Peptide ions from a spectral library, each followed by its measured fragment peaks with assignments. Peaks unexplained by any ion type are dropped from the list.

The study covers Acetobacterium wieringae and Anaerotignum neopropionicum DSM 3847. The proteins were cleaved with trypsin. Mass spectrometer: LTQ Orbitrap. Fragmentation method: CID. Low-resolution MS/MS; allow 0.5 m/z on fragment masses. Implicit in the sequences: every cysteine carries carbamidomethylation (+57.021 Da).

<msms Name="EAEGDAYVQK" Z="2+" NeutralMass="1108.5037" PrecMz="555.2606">
<mass_to_charge>183.0 257.1 275.2 302.1 312.1 374.3 455.1 484.1 502.2 520.2 537.2 546.0 573.2 608.3 723.3 762.5 780.4 835.3 909.4</mass_to_charge>
<height>5 3 21 8 16 33 22 50 2 3 100 61 3 48 22 3 42 2 15</height>
<ann>"b2-H2O" "y2-H2O" "y2" "a3" "b3-H2O" "y3" "y8++" "b5-H2O" "b5" "y4-NH3" "y4" "prec-H2O++" "b6" "y5" "y6" "y7-H2O" "y7" "b8" "y8"</ann>
</msms>
Estimated confidence: 99%